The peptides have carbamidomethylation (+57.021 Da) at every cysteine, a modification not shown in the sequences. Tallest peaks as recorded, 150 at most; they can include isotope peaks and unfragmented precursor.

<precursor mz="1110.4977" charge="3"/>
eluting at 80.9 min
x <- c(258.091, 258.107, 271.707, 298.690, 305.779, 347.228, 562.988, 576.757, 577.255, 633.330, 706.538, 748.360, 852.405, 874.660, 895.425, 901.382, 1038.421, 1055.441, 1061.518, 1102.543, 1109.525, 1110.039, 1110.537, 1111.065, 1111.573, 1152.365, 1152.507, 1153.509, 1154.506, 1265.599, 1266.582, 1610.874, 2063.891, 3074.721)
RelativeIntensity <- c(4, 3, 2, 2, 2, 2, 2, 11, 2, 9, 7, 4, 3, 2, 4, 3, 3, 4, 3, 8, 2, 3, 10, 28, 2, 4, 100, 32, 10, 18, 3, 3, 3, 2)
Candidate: GMQELGVHPDQETYTDYVIPCFDSVNSAR as its M+1 isotope
Estimated confidence: 90%
Bond coverage: 8 of 28
Taxon: Homo sapiens
Neutral mass: 3328.471 Da (M+1 peak)
Residues whose order the peaks leave open: G1-H8, P9-D16, Y17-V18, S24-R29
Explained peaks:
y6	633.33
y7	748.36
y8	895.43
y9	1055.44
y10	1152.51
y10^2+	576.76
y11	1265.60
b8	852.41
b16^2+	901.38
b18	2063.89
y9-NH3	1038.42
internal PC	258.09
internal QE	258.11
y10^2+ M+1	577.26
y10 M+1	1153.51
y10 M+2	1154.51

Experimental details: The sample was sourced from Homo sapiens. Conditioned medium fractionated with 30 kDa and 3 kDa spin filters; cell lysate short SDS-PAGE and in-gel digestion; nanoUPLC C18 reversed phase coupled to a Q Exactive Plus, positive mode, top-12 HCD, label-free. The sample: strain: primary adipose-derived stem cells; medium: StemPro E8 serum- and albumin-free medium; time: 24 h preconditioning; method: nanoUPLC C18 reversed phase, Q Exactive Plus, positive mode, label-free. Protease used: trypsin. Precursors were fragmented using HCD.